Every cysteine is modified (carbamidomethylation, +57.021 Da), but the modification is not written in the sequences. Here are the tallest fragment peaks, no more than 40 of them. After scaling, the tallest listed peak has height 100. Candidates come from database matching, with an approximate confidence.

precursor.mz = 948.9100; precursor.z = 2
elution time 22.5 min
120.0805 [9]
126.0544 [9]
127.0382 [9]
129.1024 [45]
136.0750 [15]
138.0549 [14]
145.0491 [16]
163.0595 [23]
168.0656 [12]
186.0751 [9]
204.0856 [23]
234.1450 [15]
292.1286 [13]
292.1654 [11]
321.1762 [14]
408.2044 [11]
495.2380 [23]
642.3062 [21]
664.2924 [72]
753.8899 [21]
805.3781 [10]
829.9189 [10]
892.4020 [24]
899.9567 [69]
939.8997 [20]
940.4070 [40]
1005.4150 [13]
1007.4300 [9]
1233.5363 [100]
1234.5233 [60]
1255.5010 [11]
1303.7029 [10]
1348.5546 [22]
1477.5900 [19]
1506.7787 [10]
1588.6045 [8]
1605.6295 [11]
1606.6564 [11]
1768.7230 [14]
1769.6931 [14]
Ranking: {"KYQEDPEDSYFSSSSK": 0.99}
Mods: none
Formula: C82H117N19O33
Calculated mass: 1895.8061 Da
Backbone bonds with an ion: 13 of 15
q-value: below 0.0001
Source protein: ADP-ribosylation factor GTPase-activating protein 3 (Arfgap3, Q9D8S3)
Measured neutral mass: 1895.805 Da
Assignments:
234.15,y(2) +SK
321.18,y(3) +S
408.20,y(4) +S
495.24,y(5) +S
642.31,y(6) +F
805.38,y(7) +Y
892.40,y(8) +S
1007.43,y(9) +D
1233.54,y(11) +PE
1348.55,y(12) +D
1477.59,y(13) +E
1605.63,y(14) +Q
1768.72,y(15) +Y
292.17,b(2) +KY
664.29,b(5) +QED
1005.42,b(8) +PED
1255.50,b(10) +SY
129.10,y(1)-H2O
1588.60,y(14)-NH3
939.90,parent-H2O^2
940.41,parent-NH3^2
292.13,int(YQ)
120.08,immonium F
136.08,immonium Y

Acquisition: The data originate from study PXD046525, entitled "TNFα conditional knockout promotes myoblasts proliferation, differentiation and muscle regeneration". This sample is of Mus musculus origin. Experimental condition: material: primary myoblasts; genotype: floxed control (Tnf flox); time: 2 days differentiation; extract: nuclear protein fraction. The enzyme used for digestion was trypsin. Which instrument and fragmentation? Orbitrap Exploris 480 and HCD.